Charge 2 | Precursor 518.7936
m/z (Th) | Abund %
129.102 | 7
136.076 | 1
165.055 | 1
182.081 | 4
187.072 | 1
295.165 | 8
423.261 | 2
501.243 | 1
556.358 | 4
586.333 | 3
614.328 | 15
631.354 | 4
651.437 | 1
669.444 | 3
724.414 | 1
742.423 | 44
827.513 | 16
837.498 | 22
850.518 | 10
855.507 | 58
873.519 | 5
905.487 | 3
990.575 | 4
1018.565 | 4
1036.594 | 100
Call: GESRAIKIY [99%]
Theoretical neutral mass: 1035.5713 Da
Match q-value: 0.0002
From protein: Serine/threonine-protein kinase RIO1 (RIOK1, Q9BRS2)
Taxon: Homo sapiens
Observed mass: 1035.573 Da
Peak annotations: {"y1": 182.081, "y2": 295.165, "y3": 423.261, "y7": 850.518, "b2": 187.072, "b5": 501.243, "b6": 614.328, "b7": 742.423, "b8": 855.507, "b7-H2O": 724.414, "b8-H2O": 837.498, "a6": 586.333, "a8": 827.513, "Imm-Y": 136.076}

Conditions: Species: Homo sapiens. Recorded for this sample: strain: C8166; material: T cell line cells; treatment: uninfected; extract: HLA class I-bound peptides (W6/32 immunoprecipitation). The samples were not digested with a protease. The spectra were recorded on Orbitrap Fusion Lumos.